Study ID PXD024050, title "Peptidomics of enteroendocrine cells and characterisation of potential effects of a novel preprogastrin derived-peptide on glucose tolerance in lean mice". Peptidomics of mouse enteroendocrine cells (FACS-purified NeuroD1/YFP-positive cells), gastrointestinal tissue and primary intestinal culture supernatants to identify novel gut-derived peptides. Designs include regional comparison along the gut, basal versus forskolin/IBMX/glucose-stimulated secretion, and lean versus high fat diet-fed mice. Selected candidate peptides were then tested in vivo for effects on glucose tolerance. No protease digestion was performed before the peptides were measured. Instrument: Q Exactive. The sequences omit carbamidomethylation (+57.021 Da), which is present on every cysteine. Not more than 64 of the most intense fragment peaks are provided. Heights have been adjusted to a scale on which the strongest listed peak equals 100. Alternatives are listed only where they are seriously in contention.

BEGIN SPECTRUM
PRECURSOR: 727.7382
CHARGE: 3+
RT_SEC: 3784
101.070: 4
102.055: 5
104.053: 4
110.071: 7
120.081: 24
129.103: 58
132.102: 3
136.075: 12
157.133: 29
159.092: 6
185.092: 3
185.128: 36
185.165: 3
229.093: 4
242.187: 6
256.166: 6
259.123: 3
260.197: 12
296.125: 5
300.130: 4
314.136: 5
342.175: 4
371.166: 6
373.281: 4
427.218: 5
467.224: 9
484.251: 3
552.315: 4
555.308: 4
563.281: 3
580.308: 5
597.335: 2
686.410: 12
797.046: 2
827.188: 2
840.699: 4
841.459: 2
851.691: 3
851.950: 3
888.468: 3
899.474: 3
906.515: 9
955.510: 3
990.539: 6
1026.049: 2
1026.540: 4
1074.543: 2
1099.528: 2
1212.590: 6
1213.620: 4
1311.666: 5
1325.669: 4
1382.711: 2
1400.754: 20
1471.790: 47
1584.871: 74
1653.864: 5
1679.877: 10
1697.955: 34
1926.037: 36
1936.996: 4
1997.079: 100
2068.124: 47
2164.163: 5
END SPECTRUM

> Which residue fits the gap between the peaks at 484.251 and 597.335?
The residue matching the gap of 113.084 is leucine or isoleucine (L/I), residue mass 113.084.

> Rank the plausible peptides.
LAANNLLAGLRGEAMPSELKL (confident, 99%)

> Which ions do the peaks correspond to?
102.055 -> immonium E; 104.053 -> immonium M; 132.102 -> y1; 157.133 -> a2; 185.092 -> int. PS; 185.128 -> b2; 229.093 -> int. NN; 242.187 -> y2-H2O; 256.166 -> b3; 260.197 -> y2; 296.125 -> int. PSE-H2O; 300.130 -> int. ANN; 314.136 -> int. PSE; 342.175 -> int. NNL; 371.166 -> int. AANN; 373.281 -> y3; 427.218 -> int. PSEL; 467.224 -> b5-NH3; 484.251 -> b5; 580.308 -> b6-NH3; 597.335 -> b6; 686.410 -> y6; 906.515 -> y17^2; 990.539 -> y19-NH3^2; 1026.049 -> y20-NH3^2; 1074.543 -> y10; 1213.620 -> y11-NH3; 1400.754 -> y13; 1471.790 -> y14; 1584.871 -> y15; 1679.877 -> b17; 1697.955 -> y16; 1926.037 -> y18; 1997.079 -> y19; 2068.124 -> y20

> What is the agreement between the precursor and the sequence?
The expected m/z is 727.7402, making the error -2.7 ppm.

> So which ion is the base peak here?
mz=1997.079; ion=y19; description=the last 19 residues (ANNLLAGLRGEAMPSELKL), charge 1+

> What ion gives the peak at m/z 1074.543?
The ion at m/z 1074.543 is y10, corresponding to the last 10 residues (GEAMPSELKL), charge 1+.